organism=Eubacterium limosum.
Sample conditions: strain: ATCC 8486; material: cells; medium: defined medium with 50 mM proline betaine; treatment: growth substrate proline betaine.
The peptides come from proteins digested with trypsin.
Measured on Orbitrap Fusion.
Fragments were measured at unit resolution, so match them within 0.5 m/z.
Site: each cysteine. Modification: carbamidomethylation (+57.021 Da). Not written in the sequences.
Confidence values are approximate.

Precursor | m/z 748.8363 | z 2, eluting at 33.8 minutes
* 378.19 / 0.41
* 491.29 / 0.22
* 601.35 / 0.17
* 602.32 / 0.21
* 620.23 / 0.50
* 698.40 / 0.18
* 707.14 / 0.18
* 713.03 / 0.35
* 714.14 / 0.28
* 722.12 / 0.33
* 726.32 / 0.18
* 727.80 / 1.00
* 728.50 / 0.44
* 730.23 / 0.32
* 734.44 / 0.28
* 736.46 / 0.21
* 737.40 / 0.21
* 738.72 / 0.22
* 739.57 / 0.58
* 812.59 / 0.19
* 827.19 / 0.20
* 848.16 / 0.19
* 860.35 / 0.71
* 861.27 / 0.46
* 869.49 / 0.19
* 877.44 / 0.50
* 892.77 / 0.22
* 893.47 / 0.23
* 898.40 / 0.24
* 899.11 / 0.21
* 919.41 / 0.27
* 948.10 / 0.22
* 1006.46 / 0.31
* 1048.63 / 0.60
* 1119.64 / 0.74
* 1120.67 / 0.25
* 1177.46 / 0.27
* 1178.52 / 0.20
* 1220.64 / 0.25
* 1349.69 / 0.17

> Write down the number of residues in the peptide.
The peptide is 13 residues long.

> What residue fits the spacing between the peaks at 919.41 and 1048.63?
Gap: 129.22 | Match: glutamate (E) | Residue mass: 129.04

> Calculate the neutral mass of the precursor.
A neutral mass of 1495.658 Da follows from (m/z − 1.00728) × 2.

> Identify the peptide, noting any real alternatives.
GYVEEGLEEITEE (prob. 99%)

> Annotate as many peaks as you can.
378.19 -> y_3 | 491.29 -> y_4 | 602.32 -> y_5-H2O | 620.23 -> y_5 | 739.57 -> precursor-H2O++ | 877.44 -> b_8 | 919.41 -> y_8 | 1006.46 -> b_9 | 1048.63 -> y_9 | 1119.64 -> b_10 | 1120.67 -> b_10 isotope | 1177.46 -> y_10 | 1178.52 -> y_10 isotope | 1220.64 -> b_11 | 1349.69 -> b_12

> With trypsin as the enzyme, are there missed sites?
No missed cleavages.

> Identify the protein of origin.
histidine kinase (B2M23_11920, A0AAC9QV17), residues 170 to 182 (other genes whose proteins hold it: 1).

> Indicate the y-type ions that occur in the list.
y3, y4, y5, y8, y9 and y10.